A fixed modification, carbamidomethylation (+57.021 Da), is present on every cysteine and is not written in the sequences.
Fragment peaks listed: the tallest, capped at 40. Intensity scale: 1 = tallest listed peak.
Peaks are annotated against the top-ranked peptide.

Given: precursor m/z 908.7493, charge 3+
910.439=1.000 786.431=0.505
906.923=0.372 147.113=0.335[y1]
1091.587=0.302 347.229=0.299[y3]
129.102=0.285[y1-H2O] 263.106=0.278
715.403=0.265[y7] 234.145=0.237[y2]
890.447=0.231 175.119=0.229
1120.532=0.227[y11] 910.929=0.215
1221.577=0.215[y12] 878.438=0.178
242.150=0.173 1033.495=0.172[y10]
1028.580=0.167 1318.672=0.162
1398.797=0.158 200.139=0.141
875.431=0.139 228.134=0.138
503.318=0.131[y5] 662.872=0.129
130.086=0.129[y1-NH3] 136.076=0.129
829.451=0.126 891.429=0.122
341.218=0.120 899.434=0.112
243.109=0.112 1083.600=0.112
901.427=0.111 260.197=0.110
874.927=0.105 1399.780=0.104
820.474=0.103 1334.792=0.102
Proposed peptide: VDSEENTLNSQTNATSGM(+15.99)NPDGVLSK, 0.90
Mods: oxidation on M18
Elemental formula: C108H178N32O48S
Calculated monoisotopic mass: 2723.2192 Da
Precursor mass error: +2.5 ppm
Share of listed intensity explained: 28%
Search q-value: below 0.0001
Protein: Disks large-associated protein 5 (DLGAP5, Q15398)
Observed mass: 2723.226 Da
Residues whose order the peaks leave open: V1-A14, G17-N19, P20-D21, G22-V23

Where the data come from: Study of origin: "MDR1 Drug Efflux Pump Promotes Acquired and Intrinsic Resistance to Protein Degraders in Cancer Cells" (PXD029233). The sample was obtained from Homo sapiens. Conditions of this sample: strain: SUM159; material: cancer cells; resistance: MZ1-resistant; extract: total proteome. The peptides come from proteins digested with trypsin. Fragmentation was done with HCD.